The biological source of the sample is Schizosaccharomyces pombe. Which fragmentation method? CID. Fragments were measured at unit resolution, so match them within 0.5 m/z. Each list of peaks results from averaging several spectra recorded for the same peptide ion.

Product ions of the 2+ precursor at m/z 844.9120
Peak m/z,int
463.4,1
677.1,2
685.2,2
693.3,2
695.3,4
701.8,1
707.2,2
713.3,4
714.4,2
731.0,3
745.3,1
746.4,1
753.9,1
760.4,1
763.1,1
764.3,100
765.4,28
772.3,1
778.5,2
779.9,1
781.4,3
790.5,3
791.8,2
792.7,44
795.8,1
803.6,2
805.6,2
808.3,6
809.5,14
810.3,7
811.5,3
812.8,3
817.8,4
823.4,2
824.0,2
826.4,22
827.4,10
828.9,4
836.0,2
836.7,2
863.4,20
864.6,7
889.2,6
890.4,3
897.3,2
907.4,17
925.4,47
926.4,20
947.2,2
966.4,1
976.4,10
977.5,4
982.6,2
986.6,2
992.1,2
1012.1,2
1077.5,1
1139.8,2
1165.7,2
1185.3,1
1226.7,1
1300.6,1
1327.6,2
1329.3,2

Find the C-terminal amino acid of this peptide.
The residue is arginine (R).

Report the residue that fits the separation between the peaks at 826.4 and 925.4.
The residue matching the gap of 99.0 is valine (V), residue mass 99.1.

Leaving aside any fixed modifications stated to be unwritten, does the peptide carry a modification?
Modifications to report: none.

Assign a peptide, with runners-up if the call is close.
  DFVTSYLVPYDDVR	0.99

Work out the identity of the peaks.
y6 at 764.3; y7 +V at 863.4; y8 +L at 976.4; b6 at 713.3; b7 +L at 826.4; b8 +V at 925.4; b6-H2O at 695.3; b7-H2O at 808.3; b8-H2O at 907.4; precursor-H2O++ at 836.0; y6 M+1 at 765.4; b7 M+1 at 827.4; y7 M+1 at 864.6; b8 M+1 at 926.4; y8 M+1 at 977.5

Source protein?
Uncharacterized protein C1604.06c (SPBC1604.06c, O94372), residues 146 to 159.